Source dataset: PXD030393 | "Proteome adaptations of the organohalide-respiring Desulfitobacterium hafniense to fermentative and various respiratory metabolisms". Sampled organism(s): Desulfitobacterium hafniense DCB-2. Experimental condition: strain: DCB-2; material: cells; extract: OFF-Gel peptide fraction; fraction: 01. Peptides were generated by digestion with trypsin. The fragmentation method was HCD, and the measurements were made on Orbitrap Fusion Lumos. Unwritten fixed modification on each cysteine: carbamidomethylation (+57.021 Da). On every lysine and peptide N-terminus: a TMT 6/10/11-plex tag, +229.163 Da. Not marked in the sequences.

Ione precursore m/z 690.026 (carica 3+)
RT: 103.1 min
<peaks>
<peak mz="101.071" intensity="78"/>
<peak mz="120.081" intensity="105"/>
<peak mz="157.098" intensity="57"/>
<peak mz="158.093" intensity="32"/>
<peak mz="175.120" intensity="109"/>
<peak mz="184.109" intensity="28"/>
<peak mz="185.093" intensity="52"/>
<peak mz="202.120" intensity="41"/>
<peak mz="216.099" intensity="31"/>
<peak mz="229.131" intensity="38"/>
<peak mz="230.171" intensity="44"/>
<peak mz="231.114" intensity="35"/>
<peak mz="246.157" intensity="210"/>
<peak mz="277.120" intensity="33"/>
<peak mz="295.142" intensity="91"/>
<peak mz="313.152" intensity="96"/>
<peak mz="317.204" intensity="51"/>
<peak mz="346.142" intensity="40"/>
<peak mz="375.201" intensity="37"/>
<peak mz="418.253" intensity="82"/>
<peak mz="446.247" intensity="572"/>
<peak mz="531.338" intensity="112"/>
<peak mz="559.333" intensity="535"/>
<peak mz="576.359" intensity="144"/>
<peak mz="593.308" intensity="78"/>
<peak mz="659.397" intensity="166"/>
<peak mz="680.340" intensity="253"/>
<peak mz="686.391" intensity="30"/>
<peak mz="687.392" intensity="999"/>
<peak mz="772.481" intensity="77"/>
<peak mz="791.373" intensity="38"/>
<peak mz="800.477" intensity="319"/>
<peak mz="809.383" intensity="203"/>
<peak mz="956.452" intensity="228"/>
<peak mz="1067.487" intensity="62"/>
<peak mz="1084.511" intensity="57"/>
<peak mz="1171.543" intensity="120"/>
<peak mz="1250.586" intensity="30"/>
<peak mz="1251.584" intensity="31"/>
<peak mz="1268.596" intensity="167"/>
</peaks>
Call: SEIQLPSQFESFAEAR
Confidence: 0.98
Calculated mass: 2067.0476 Da | Share of listed intensity explained: 94% | Protein: 2-hydroxyglutaryl-CoA dehydratase D-component (Dhaf_3912, B8FSD9) | Protein's organism: Desulfitobacterium hafniense
Peak annotations: 175.12 -> y1, 246.16 -> y2, 375.20 -> y3, 593.31 -> y5, 680.34 -> y6, 809.38 -> y7, 956.45 -> y8, 1084.51 -> y9, 1171.54 -> y10, 1268.60 -> y11, 317.20 -> b1, 446.25 -> b2, 559.33 -> b3, 687.39 -> b4, 800.48 -> b5, 158.09 -> y1-NH3, 229.13 -> y2-NH3, 791.37 -> y7-H2O, 1067.49 -> y9-NH3, 1250.59 -> y11-H2O, 418.25 -> a2, 531.34 -> a3, 659.40 -> a4, 772.48 -> a5, 157.10 -> PS-CO internal, 185.09 -> PS internal, 216.10 -> SQ internal, 277.12 -> FE internal, 295.14 -> PSQ-H2O internal, 313.15 -> PSQ internal, 101.07 -> imm(Q), 120.08 -> imm(F), 230.17 -> cleaved tag, 1251.58 -> y11-H2O M+1